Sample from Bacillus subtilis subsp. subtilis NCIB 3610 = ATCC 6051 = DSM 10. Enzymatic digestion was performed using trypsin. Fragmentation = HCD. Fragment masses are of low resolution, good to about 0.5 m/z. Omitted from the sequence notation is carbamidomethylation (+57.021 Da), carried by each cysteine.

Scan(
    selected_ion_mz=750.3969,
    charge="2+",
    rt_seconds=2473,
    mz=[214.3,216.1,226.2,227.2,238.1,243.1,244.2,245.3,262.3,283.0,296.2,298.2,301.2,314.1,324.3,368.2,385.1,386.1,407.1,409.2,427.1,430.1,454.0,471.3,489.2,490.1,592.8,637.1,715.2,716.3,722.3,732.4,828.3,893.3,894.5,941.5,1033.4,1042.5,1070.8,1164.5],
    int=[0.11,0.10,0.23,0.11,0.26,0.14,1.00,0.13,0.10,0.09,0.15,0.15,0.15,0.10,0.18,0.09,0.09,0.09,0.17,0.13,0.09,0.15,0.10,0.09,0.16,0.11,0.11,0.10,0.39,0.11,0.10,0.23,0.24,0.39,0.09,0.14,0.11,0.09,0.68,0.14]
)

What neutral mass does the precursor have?
Mass (neutral) 1498.779 Da, computed as (m/z − 1.00728) × 2.

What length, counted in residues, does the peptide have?
13 amino acid residues.

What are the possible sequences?
1. LRDSGADLIEWPK (prob. 99%)

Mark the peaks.
244.2 [y2 +PK], 430.1 [y3 +W], 385.1 [b3 +LRD], 715.2 [b7], 828.3 [b8 +L], 941.5 [b9 +I], 471.3 [b9++], 1070.8 [b10 +E], 226.2 [y2-H2O], 368.2 [b3-NH3], 454.0 [b4-H2O], 716.3 [b7 isotope]

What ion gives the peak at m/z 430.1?
What appears at m/z 430.1 is y3, namely the last 3 residues (WPK), charge 1+.

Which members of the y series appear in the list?
y2 and y3.

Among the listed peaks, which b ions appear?
b3, b7, b8, b9 and b10.

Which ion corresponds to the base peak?
m/z 244.2 is assigned as y2, that is, the last 2 residues (PK), charge 1+.